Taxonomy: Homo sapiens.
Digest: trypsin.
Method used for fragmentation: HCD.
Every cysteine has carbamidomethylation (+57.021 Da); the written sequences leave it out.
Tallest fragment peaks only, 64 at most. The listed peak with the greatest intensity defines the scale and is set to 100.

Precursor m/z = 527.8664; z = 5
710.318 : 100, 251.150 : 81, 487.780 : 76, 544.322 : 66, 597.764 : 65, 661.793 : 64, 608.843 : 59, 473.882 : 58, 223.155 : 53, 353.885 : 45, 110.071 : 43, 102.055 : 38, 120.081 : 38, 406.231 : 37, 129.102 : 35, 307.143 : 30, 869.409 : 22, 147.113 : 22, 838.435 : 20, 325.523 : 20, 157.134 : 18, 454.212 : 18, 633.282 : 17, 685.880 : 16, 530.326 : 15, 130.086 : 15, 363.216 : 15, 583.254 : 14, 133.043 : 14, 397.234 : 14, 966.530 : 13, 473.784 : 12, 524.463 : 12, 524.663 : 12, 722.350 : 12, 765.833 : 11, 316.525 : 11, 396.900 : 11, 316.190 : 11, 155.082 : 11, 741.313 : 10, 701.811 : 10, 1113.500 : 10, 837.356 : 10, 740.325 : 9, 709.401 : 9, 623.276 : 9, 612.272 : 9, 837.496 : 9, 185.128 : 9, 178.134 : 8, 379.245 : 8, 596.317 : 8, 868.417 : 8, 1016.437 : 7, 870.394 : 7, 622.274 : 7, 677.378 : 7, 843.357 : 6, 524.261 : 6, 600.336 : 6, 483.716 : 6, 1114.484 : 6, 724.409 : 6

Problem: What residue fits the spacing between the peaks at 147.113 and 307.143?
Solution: Gap of 160.030 observed, consistent with residue mass 160.031 for cysteine (C) with carbamidomethylation.

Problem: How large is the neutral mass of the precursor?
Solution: That works out to 2634.296 Da: (m/z − 1.00728) × 5.

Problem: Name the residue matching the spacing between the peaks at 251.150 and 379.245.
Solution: gap=128.095; residue=lysine (K); residue mass=128.095

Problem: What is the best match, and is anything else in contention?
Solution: HLKPGDRVAIEPGAPRENDEFCK [99%]

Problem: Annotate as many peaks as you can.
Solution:
y1	147.113
y2	307.143
y3	454.212
y4	583.254
y9^2	597.764
y10^2	633.282
y11^2	661.793
y12^2	710.318
y12^3	473.882
b2	251.150
b3	379.245
b9^2	487.780
b9^3	325.523
b10^2	544.322
b10^3	363.216
b11^2	608.843
b11^3	406.231
b13^2	685.880
y1-18	129.102
y1-17	130.086
y12-17^2	701.811
y13-18^2	765.833
b11-17^2	600.336
a2	223.155
p-18^5	524.261
p-17^5	524.463
int PG	155.082
int AI-28	157.134
int AI	185.128
int PGDRVA	596.317
int PREND	612.272
int PRENDE	741.313
E immonium	102.055
H immonium	110.071
F immonium	120.081
C(cam) immonium	133.043
p-17^5 13C	524.663

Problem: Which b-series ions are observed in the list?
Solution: b2, b3, b9, b10, b11 and b13.

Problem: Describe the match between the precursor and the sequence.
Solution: The calculated value is m/z 527.8667, and the resulting error is -0.6 ppm.

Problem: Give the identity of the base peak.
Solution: The peak at m/z 710.318 belongs to y12^2, i.e. the last 12 residues (PGAPRENDEFCK), charge 2+.